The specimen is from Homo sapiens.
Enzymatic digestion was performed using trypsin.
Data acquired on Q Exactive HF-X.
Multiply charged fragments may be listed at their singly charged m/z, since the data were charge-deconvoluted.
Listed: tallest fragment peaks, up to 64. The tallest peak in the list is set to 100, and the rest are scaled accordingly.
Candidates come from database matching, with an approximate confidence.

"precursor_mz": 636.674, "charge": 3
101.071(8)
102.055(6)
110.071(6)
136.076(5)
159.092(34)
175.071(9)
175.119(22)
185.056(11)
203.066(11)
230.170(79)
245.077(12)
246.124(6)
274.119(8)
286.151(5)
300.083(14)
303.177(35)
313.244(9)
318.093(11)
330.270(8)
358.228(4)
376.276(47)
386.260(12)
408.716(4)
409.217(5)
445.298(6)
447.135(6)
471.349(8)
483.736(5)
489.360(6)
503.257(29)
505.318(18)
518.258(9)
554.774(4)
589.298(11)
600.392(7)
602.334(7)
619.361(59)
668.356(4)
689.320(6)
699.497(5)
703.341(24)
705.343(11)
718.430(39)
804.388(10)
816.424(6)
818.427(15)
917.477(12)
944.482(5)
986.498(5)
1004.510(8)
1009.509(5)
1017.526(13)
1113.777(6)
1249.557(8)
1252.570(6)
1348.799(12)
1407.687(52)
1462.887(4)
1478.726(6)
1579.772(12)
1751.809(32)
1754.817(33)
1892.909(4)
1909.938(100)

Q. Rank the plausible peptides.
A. DSDELK(tmt)SWVNEK(tmt)
Assignment confidence: 99%
Could also be: none

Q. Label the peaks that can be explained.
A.
* 102.055 = imm E
* 159.092 = imm W
* 175.071 = a2
* 185.056 = b2-H2O
* 203.066 = b2
* 230.170 = whole tag
* 300.083 = b3-H2O
* 318.093 = b3
* 376.276 = y1
* 447.135 = b4
* 505.318 = y2
* 600.392 = ELK(tmt) internal
* 602.334 = y3-NH3
* 619.361 = y3
* 718.430 = y4
* 917.477 = b6
* 986.498 = b7-H2O
* 1004.510 = b7
* 1348.799 = y7

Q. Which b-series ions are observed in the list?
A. b2, b3, b4, b6 and b7.

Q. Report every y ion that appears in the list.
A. y1, y2, y3, y4 and y7.

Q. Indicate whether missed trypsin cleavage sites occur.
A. Uncut after K6; total 1.